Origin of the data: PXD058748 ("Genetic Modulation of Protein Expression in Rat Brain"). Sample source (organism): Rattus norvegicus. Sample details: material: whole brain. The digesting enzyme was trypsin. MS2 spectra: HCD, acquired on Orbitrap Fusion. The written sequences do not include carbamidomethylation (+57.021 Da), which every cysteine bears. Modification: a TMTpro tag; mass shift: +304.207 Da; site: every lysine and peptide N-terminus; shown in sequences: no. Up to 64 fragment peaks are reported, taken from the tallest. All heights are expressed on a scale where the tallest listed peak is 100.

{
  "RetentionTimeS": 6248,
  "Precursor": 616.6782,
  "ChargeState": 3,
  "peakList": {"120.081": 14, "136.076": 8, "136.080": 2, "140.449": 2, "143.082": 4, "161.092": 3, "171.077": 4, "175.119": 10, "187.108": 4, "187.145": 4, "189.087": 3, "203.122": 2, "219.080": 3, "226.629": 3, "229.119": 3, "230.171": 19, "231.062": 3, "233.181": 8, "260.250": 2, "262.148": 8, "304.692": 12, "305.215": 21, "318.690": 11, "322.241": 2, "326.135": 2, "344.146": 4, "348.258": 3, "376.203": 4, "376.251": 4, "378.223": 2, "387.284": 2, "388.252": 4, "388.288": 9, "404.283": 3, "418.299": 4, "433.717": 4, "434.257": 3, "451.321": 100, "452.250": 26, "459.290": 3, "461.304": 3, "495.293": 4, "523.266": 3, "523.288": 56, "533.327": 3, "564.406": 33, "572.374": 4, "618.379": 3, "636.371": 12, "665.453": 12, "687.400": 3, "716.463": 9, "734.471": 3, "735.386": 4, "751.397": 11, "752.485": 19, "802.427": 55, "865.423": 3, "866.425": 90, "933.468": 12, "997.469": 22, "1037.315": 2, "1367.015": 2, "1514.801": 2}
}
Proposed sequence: M[Oxidation]ALDDMVSTLK
ID confidence: 99%
Competing matches: none close
Mods: oxidation on M1
Molecular formula: C67[13C]14H140N14[15N]4O25S2
Explained intensity: 72%
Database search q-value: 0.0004
Organism: Rattus norvegicus
Measured neutral mass: 1847.013 Da
Fragment annotation: y1 = 451.321 | y2 = 564.406 | y3 = 665.453 | y4 = 752.485 | b1 = 452.250 | b2 = 523.288 | b3 = 636.371 | b4 = 751.397 | b5 = 866.425 | b6 = 997.469 | y4-H2O = 734.471 | b2-CH4SO = 459.290 | b3-CH4SO = 572.374 | b4-CH4SO = 687.400 | b5-CH4SO = 802.427 | b6-CH4SO = 933.468 | a2 = 495.293 | internal-ST-CO = 161.092 | internal-ST-H2O = 171.077 | internal-VS = 187.108 | internal-ST = 189.087 | internal-LD = 229.119 | internal-DD = 231.062 | internal-LDD = 344.146 | intact tag = 305.215